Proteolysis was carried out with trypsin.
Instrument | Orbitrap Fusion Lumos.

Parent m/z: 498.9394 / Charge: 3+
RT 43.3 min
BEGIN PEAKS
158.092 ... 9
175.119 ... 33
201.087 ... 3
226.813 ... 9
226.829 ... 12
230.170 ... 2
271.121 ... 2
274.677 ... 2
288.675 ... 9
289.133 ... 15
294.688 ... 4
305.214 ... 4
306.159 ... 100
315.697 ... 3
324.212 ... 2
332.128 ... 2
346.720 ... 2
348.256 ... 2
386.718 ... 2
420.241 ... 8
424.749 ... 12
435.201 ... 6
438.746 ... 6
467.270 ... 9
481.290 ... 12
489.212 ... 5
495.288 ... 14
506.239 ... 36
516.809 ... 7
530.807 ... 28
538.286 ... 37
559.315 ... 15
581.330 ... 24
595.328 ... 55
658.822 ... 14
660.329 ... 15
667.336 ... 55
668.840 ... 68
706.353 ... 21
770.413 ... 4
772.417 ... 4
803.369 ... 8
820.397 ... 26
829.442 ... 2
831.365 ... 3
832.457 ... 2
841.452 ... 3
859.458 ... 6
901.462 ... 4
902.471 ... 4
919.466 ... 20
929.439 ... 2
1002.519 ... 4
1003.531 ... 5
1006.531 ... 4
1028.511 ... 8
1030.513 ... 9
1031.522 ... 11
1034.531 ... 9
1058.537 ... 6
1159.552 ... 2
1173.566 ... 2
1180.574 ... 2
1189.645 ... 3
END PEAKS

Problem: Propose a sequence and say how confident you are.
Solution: (tmtpro)-DRVNSIAEMR
P(correct): 99%
Other candidates: none in contention

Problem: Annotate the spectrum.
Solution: 175.119 = y1, 306.159 = y2, 435.201 = y3, 506.239 = y4, 706.353 = y6, 820.397 = y7, 919.466 = y8, 538.286 = y9^2, 420.241 = b1, 288.675 = b2^2, 438.746 = b5^2, 495.288 = b6^2, 530.807 = b7^2, 1189.645 = b8, 595.328 = b8^2, 158.092 = y1-NH3, 289.133 = y2-NH3, 489.212 = y4-NH3, 803.369 = y7-NH3, 901.462 = y8-H2O, 1058.537 = y9-NH3, 559.315 = b2-NH3, 386.718 = b4-NH3^2, 859.458 = b5-NH3, 201.087 = int AE, 332.128 = int AEM, 305.214 = whole tag, 902.471 = y8-H2O isotope